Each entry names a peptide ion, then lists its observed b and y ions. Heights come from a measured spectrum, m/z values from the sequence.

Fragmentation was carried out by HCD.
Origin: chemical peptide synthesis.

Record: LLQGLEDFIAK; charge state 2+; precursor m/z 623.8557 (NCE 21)
{510.772, 100} [y9++]
{892.477, 37} [y8]
{227.175, 35} [b2]
{355.234, 25} [b3]
{1020.536, 24} [y9]
{567.314, 15} [y10++]
{722.372, 14} [y6]
{218.150, 8} [y2]
{525.340, 6} [b5]
{593.329, 6} [y5]
{412.255, 5} [b4]
{835.456, 5} [y7]
{147.113, 5} [y1]
{478.302, 3} [y4]
{331.234, 2} [y3]
{1029.562, 2} [b9]
{654.382, 2} [b6]
{1133.620, 1} [y10]
{1100.599, 1} [b10]
{916.477, 1} [b8]
{769.409, 1} [b7]
{418.232, 1} [y7++]

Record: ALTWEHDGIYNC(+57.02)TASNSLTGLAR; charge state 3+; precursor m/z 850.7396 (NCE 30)
{918.500, 100} [y9]
{989.537, 66} [y10]
{517.309, 50} [y5]
{1023.489, 50} [b9]
{717.425, 44} [y7]
{831.468, 43} [y8]
{1090.585, 33} [y11]
{1186.553, 30} [b10]
{630.393, 29} [y6]
{416.262, 28} [y4]
{910.405, 18} [b8]
{185.128, 16} [b2]
{246.156, 15} [y2]
{175.119, 14} [y1]
{1300.596, 14} [b11]
{286.176, 13} [b3]
{1250.616, 12} [y12]
{853.384, 11} [b7]
{650.801, 8} [b11++]
{730.817, 7} [b12++]
{738.357, 6} [b6]
{1364.659, 6} [y13]
{1460.626, 3} [b12]
{359.240, 2} [y3]

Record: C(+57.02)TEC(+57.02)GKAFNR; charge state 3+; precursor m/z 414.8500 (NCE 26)
{541.756, 100} [y9++]
{491.232, 99} [y8++]
{507.267, 59} [y4]
{426.711, 51} [y7++]
{436.230, 33} [y3]
{175.119, 24} [y1]
{346.696, 23} [y6++]
{289.162, 16} [y2]
{262.086, 15} [b2]
{692.384, 6} [y6]

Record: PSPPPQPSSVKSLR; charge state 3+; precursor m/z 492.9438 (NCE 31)
{598.343, 100} [y11++]
{646.870, 39} [y12++]
{873.515, 37} [y8]
{549.817, 26} [y10++]
{185.092, 16} [b2]
{437.261, 13} [y8++]
{1098.627, 9} [y10]
{503.330, 7} [y4]
{375.235, 6} [y3]
{1195.679, 6} [y11]
{690.386, 5} [y13++]
{379.198, 5} [b4]
{689.430, 5} [y6]
{604.309, 4} [b6]
{776.462, 4} [y7]
{602.398, 3} [y5]
{476.250, 3} [b5]
{175.119, 3} [y1]
{1001.574, 2} [y9]
{282.145, 2} [b3]
{345.219, 2} [y6++]
{501.291, 1} [y9++]
{388.735, 1} [y7++]
{301.703, 1} [y5++]
{252.169, 1} [y4++]

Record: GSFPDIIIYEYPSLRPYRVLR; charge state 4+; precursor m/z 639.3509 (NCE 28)
{755.091, 100} [y18+++]
{646.703, 32} [y15+++]
{856.468, 25} [y13++]
{609.009, 21} [y14+++]
{571.314, 19} [y13+++]
{722.741, 18} [y17+++]
{913.010, 17} [y14++]
{684.398, 11} [y16+++]
{804.114, 9} [y19+++]
{969.552, 8} [y15++]
{774.936, 7} [y12++]
{473.945, 7} [y11+++]
{710.415, 6} [y11++]
{628.883, 4} [y10++]
{1026.094, 3} [y16++]
{1083.607, 3} [y17++]
{617.293, 2} [b6]
{516.960, 2} [y12+++]
{175.119, 2} [y1]
{145.061, 2} [b2]

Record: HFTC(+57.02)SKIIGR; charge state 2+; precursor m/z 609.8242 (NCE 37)
{934.514, 100} [y8]
{285.135, 75} [b2]
{1081.582, 54} [y9]
{175.119, 30} [y1]
{833.466, 26} [y7]
{673.436, 15} [y6]
{458.309, 11} [y4]
{586.404, 9} [y5]
{232.140, 8} [y2]
{345.224, 6} [y3]
{541.295, 5} [y9++]
{417.237, 5} [y7++]
{467.761, 4} [y8++]

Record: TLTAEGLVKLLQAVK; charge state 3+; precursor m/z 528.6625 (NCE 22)
{685.424, 100} [y13++]
{215.139, 18} [b2]
{634.900, 6} [y12++]
{741.966, 2} [y14++]
{599.382, 2} [y11++]
{316.187, 1} [b3]
{534.861, 1} [y10++]
{147.113, 1} [y1]
{671.445, 1} [y6]
{558.361, 1} [y5]
{799.540, 1} [y7]
{634.385, 1} [b12++]

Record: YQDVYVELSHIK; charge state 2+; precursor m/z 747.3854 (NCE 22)
{988.546, 100} [y8]
{1202.642, 92} [y10]
{292.129, 89} [b2]
{407.156, 62} [b3]
{506.225, 51} [b4]
{825.483, 48} [y7]
{726.414, 44} [y6]
{484.288, 25} [y4]
{1087.615, 24} [y9]
{665.854, 21} [y11++]
{669.288, 17} [b5]
{597.372, 16} [y5]
{601.824, 16} [y10++]
{768.356, 14} [b6]
{397.256, 11} [y3]
{260.197, 10} [y2]
{147.113, 10} [y1]
{1347.658, 7} [b11]
{1010.483, 5} [b8]
{897.399, 5} [b7]
{1234.574, 4} [b10]
{1097.515, 3} [b9]
{617.791, 3} [b10++]
{674.333, 2} [b11++]
{1330.700, 1} [y11]
{544.311, 1} [y9++]
{494.777, 1} [y8++]

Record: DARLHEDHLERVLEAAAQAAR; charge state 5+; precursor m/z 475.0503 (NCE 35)
{317.193, 100} [y3]
{595.639, 98} [b15+++]
{571.960, 94} [b14+++]
{445.252, 49} [y4]
{175.119, 43} [y1]
{246.156, 38} [y2]
{857.437, 34} [b14++]
{892.956, 27} [b15++]
{619.318, 24} [b16+++]
{516.289, 20} [y5]
{528.946, 19} [b13+++]
{928.474, 16} [b16++]
{487.726, 14} [b8++]
{419.196, 11} [b7++]
{837.385, 10} [b7]
{458.229, 10} [b11+++]
{491.252, 9} [b12+++]
{722.358, 7} [b6]
{792.916, 5} [b13++]
{361.683, 5} [b6++]
{159.100, 4} [y3++]
{642.998, 4} [b17+++]
{593.315, 4} [b5]
{736.374, 4} [b12++]
{544.268, 4} [b9++]
{258.648, 3} [y5++]
{587.326, 3} [y6]
{223.130, 3} [y4++]
{686.839, 3} [b11++]
{343.172, 3} [b3]
{297.161, 2} [b5++]
{699.397, 2} [y13++]
{456.257, 2} [b4]
{963.993, 1} [b17++]
{187.071, 1} [b2]
{512.286, 1} [y14+++]
{578.333, 1} [y11++]

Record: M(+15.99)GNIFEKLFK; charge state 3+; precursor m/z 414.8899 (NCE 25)
{406.239, 100} [y6++]
{548.313, 65} [y9++]
{407.265, 37} [y3]
{664.403, 32} [y5]
{294.181, 31} [y2]
{268.184, 28} [y4++]
{535.360, 25} [y4]
{147.113, 25} [y1]
{332.705, 24} [y5++]
{811.471, 21} [y6]
{462.781, 19} [y7++]
{432.191, 13} [b4]
{519.803, 12} [y8++]
{205.064, 7} [b2]
{319.107, 6} [b3]
{924.555, 4} [y7]
{579.260, 2} [b5]
{204.136, 1} [y3++]
{836.397, 1} [b7]
{708.302, 1} [b6]

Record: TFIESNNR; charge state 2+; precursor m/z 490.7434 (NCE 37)
{732.363, 100} [y6]
{619.279, 82} [y5]
{490.237, 58} [y4]
{249.123, 37} [b2]
{175.119, 12} [y1]
{879.432, 5} [y7]
{403.205, 4} [y3]
{289.162, 4} [y2]
{362.207, 1} [b3]